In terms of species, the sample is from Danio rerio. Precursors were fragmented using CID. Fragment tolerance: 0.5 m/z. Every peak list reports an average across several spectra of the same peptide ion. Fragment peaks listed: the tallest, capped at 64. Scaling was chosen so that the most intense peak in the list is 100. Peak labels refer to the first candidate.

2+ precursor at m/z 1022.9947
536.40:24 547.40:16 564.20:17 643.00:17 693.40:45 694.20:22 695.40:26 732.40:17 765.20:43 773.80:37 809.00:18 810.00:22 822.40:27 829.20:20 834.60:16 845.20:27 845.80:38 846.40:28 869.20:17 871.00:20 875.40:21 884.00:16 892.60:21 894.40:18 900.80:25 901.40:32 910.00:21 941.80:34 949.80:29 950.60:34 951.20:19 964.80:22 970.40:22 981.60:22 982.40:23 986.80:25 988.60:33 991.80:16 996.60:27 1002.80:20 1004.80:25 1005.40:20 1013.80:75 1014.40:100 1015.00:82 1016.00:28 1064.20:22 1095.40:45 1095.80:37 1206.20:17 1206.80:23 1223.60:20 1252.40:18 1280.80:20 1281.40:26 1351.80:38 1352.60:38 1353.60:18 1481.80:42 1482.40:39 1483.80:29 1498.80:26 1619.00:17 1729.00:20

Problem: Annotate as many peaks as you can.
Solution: [(547.40, "y5"), (765.20, "y7"), (894.40, "y8"), (981.60, "y9"), (1095.40, "y10"), (1223.60, "y11"), (1481.80, "y13"), (1619.00, "y14"), (810.00, "y14^2"), (845.80, "y15^2"), (910.00, "y16^2"), (564.20, "b5"), (693.40, "b6"), (822.40, "b7"), (950.60, "b8"), (1280.80, "b11"), (1351.80, "b12"), (1498.80, "b13"), (1729.00, "b15"), (536.40, "a5"), (1014.40, "prec-H2O^2")]

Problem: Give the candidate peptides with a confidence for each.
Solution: LLEAHEEQNSEAFTEAVK, probability 0.99

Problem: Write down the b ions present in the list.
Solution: b5, b6, b7, b8, b11, b12, b13 and b15.